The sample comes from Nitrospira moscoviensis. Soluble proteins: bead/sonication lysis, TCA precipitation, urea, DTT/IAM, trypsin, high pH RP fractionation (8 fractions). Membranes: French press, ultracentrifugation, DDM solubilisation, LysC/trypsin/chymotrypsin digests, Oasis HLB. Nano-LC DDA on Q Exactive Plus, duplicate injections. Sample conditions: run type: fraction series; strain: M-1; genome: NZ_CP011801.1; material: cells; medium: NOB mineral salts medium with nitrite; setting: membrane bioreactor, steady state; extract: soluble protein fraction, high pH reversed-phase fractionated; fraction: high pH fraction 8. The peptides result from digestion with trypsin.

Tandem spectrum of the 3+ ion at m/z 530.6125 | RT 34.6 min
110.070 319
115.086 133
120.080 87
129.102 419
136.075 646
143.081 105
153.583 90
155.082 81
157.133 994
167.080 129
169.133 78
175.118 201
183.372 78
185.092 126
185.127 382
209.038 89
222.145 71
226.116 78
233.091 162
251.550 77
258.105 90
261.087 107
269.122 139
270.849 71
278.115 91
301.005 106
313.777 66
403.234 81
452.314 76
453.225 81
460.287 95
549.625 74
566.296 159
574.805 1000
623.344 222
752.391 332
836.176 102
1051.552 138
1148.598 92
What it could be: {"ALAADPGNKEYLATR": 0.99}
Modifications: none | Theoretical neutral mass: 1588.8209 Da | Bonds covered: 7 of 14 | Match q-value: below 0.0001 | From protein: Sulfatase-modifying factor enzyme-like domain-containing protein (NITMOv2_0132, A0A0K2G7I8) | Position in protein: 297-311 | Protein's organism: Nitrospira moscoviensis | Precursor neutral mass: 1588.816 Da
Assignments: 115.086 = internal AA-CO, 136.075 = immonium Y, 143.081 = internal AA, 155.082 = internal PG, 157.133 = a2, 175.118 = y1, 185.127 = b2, 258.105 = internal AAD, 269.122 = internal PGN, 460.287 = y4, 566.296 = y10-NH3²⁺, 574.805 = y10²⁺, 623.344 = y5, 752.391 = y6, 1051.552 = y9, 1148.598 = y10